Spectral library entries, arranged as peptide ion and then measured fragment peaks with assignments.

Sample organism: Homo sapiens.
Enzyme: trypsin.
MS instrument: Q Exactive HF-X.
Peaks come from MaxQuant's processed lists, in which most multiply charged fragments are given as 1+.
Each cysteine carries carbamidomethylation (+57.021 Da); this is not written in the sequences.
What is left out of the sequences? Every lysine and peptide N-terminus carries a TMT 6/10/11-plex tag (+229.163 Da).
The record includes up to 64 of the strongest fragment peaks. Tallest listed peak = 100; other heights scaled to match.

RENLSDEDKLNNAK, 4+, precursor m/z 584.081
m_z=110.071 I=4
m_z=112.087 I=2 assignment=immonium R-NH3
m_z=136.076 I=2
m_z=175.119 I=5
m_z=213.237 I=4
m_z=230.170 I=17 assignment=cleaved tag
m_z=331.218 I=1
m_z=358.265 I=1 assignment=y1-H2O
m_z=376.275 I=14 assignment=y1
m_z=400.276 I=1
m_z=428.249 I=1
m_z=447.312 I=8 assignment=y2
m_z=471.312 I=12
m_z=552.337 I=2
m_z=556.401 I=2
m_z=561.356 I=4 assignment=y3
m_z=570.929 I=1
m_z=571.129 I=9
m_z=571.329 I=7
m_z=571.530 I=4
m_z=571.732 I=2
m_z=612.329 I=3 assignment=b3-NH3
m_z=629.357 I=3 assignment=b3
m_z=675.400 I=5 assignment=y4
m_z=714.445 I=4
m_z=764.903 I=1 assignment=b9-NH3++
m_z=788.482 I=2 assignment=y5
m_z=789.478 I=3
m_z=801.477 I=1
m_z=808.438 I=2
m_z=847.482 I=1
m_z=944.499 I=10 assignment=b6
m_z=994.506 I=2
m_z=1011.032 I=1
m_z=1011.531 I=5
m_z=1101.703 I=2
m_z=1102.609 I=7
m_z=1145.740 I=5 assignment=y6
m_z=1188.568 I=12 assignment=b8
m_z=1204.595 I=2
m_z=1260.768 I=2 assignment=y7
m_z=1275.633 I=1
m_z=1389.807 I=4 assignment=y8
m_z=1504.839 I=2 assignment=y9
m_z=1545.826 I=5 assignment=b9
m_z=1591.870 I=3 assignment=y10
m_z=1594.836 I=1
m_z=1630.913 I=3 assignment=a10
m_z=1658.913 I=3 assignment=b10
m_z=1685.913 I=2
m_z=1772.954 I=5 assignment=b11
m_z=1886.995 I=6 assignment=b12
m_z=2062.139 I=2
m_z=2104.139 I=1
m_z=2142.131 I=2
m_z=2159.153 I=10
m_z=2177.178 I=29
m_z=2206.177 I=1
m_z=2316.277 I=15
m_z=2332.296 I=100
m_z=2365.294 I=3
m_z=2538.408 I=1
m_z=2676.474 I=2
m_z=2694.490 I=12
P(correct): 99%